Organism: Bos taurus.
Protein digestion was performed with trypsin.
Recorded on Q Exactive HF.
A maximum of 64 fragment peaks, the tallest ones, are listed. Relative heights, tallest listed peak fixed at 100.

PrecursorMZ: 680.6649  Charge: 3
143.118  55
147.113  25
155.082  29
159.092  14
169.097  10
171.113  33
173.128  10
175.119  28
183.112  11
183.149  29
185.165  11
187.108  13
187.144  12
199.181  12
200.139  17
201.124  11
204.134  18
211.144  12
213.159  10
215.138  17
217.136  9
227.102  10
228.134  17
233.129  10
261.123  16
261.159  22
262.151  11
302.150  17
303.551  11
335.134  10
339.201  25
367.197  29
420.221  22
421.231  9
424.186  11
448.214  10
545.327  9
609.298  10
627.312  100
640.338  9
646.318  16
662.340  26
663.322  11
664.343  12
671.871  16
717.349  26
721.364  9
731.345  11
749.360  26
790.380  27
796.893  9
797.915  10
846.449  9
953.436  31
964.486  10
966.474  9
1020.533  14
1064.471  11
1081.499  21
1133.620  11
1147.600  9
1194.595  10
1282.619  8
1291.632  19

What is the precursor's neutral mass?
2038.973 Da [(m/z − 1.00728) × 3].

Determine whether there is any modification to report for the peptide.
Negative.

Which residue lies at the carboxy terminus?
Lysine, i.e. K.

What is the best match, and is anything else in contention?
  GLGGYPGFPLQYYPYYGK [firm, 99%]

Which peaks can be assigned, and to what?
y5 = 627.31; a2 = 143.12; b2 = 171.11; y7 = 953.44; y3 = 367.20; int PG = 155.08; int PL-28 = 183.15; y6 = 790.38; b8 = 749.36; y1 = 147.11; int PLQ = 339.20; a5 = 420.22; y8 = 1081.50; y10 = 1291.63; y2 = 204.13; b3 = 228.13; int PGF = 302.15; a3 = 200.14; y10^2+ = 646.32; int YP = 261.12; y2-17 = 187.11; int PL = 211.14; b8-18 = 731.35; y8-17 = 1064.47; int YYP = 424.19; b5 = 448.21; y9 = 1194.60; int YP-28 = 233.13; y13^2+ = 796.89; a8 = 721.36